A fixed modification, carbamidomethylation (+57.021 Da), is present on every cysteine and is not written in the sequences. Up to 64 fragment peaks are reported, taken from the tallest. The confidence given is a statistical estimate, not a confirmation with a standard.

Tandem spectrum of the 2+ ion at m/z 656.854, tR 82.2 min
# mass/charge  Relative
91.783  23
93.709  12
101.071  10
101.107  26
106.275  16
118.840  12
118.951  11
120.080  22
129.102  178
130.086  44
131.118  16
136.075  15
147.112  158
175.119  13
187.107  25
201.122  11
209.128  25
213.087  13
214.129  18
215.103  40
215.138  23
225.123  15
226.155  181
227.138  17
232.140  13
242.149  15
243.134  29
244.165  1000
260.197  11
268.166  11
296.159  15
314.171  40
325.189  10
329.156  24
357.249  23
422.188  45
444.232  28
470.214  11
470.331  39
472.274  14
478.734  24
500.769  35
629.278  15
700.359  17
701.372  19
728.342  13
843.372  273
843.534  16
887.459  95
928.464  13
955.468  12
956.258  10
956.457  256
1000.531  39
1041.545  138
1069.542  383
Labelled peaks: y1 = 147.112, y2 = 244.165, y3 = 357.249, y4 = 470.331, b2 = 214.129, b3 = 329.156, b5 = 629.278, b6 = 728.342, b7 = 843.372, b7++ = 422.188, b8 = 956.457, b8++ = 478.734, b9 = 1069.542, y1-H2O = 129.102, y1-NH3 = 130.086, y2-H2O = 226.155, y2-NH3 = 227.138, b8-NH3++ = 470.214, a8 = 928.464, a9 = 1041.545, int VD-CO = 187.107, int VD = 215.103, imm K = 101.107
Best hit: GRDWNVDLIPK [confident]
Modified residues: none; Formula: C59H93N17O17; Bonds covered: 8 of 10; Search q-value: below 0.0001; Residues the ladder does not order: G1-R2, W4-N5

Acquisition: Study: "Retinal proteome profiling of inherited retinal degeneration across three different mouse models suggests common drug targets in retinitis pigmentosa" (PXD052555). Biological source: Mus musculus. Conditions of this sample: material: retina; genotype: wild type; health: healthy; time: postnatal day 38; setting: dark rearing to postnatal day 28, then cyclic light rearing for 9 days; sex: male. For digestion, trypsin was used. Instrument: Q Exactive, HCD.